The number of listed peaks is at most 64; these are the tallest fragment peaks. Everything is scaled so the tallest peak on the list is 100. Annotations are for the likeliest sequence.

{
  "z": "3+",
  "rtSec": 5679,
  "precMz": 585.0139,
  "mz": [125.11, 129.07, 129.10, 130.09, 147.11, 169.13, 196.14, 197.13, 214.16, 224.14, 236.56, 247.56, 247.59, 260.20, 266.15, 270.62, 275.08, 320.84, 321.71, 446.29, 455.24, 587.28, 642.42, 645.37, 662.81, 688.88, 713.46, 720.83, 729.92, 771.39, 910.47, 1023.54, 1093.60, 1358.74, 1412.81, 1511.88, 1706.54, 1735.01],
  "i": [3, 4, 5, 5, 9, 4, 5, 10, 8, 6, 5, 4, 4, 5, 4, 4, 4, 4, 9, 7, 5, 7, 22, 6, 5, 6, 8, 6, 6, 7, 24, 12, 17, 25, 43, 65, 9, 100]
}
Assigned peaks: 147.11 y1 | 260.20 y2 | 446.29 y4 | 642.42 y6 | 321.71 y6++ | 713.46 y7 | 1412.81 y13 | 1511.88 y14 | 129.10 y1-H2O | 130.09 y1-NH3 | 224.14 b2-H2O | 910.47 b8-NH3 | 455.24 b8-H2O++ | 1023.54 b9-NH3 | 1093.60 b10-H2O | 645.37 b12-H2O++ | 688.88 b13-H2O++ | 214.16 a2 | 169.13 PV-CO internal | 197.13 PV internal
Best candidate: QLVSDRIDIAPVSVIK
Confidence: high, 90%
Error: +3.0 ppm
Share of listed intensity explained: 57%
Backbone bonds with an ion: 7 of 15
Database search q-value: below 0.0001
Stretches of unproven order: Q1-L2, S4-I9, P11-V12, S13-V14

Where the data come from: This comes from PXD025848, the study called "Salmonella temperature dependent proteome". Taxonomy: Salmonella enterica subsp. enterica serovar Typhimurium str. 14028S. Sample conditions: strain: 14028s (NCTC 12023); genotype: wild type; material: whole cell lysate; treatment: growth temperature 20 °C; medium: LB medium. Cleaved with trypsin. Which instrument? Q Exactive.